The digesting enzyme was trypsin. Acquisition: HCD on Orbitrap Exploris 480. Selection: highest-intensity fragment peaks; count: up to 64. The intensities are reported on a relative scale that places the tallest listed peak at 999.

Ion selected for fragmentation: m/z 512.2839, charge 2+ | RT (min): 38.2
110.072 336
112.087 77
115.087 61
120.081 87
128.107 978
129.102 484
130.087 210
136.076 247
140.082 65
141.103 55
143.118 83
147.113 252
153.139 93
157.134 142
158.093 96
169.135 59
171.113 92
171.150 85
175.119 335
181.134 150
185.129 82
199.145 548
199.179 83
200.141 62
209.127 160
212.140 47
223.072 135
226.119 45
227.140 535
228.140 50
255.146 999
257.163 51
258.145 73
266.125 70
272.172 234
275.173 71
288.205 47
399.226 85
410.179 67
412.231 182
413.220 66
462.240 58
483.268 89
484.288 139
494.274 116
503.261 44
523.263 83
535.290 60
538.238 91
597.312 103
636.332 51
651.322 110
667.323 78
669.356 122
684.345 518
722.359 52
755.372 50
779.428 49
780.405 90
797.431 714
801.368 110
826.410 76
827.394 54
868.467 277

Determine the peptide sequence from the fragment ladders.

Precursor (2+) at m/z 512.2839: neutral mass 1022.553 Da.

Starting from water plus a proton (19.018), the y series reads from the C-terminus:
y1 147.113: +128.095 = K
y2 275.173: +128.060 = Q
y3 412.231: +137.058 = H
y4 483.268: +71.037 = A
y5 597.312: +114.044 = N
y6 684.345: +87.033 = S
y7 797.431: +113.086 = L/I
y8 868.467: +71.036 = A
End of the y ladder to MH+: 155.09 = L/I with the terminal +42.01

(+42.01)-LALSNAHQK matches; calculated mass 1022.551 Da. These steps cannot tell L from I.

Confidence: fairly high, 85%
Peak identities: y1 147.113 | y2 275.173 | y3 412.231 | y4 483.268 | y5 597.312 | y6 684.345 | y7 797.431 | y8 868.467 | b2 227.140 | y1-H2O 129.102 | y1-NH3 130.087 | y2-H2O 257.163 | y2-NH3 258.145 | y6-NH3 667.323 | y7-NH3 780.405 | b2-H2O 209.127 | a1 128.107 | a2 199.145 | internal-AL-CO 157.134 | internal-AL 185.129 | internal-HQ 266.125 | internal-SNAH 410.179 | imm(H) 110.072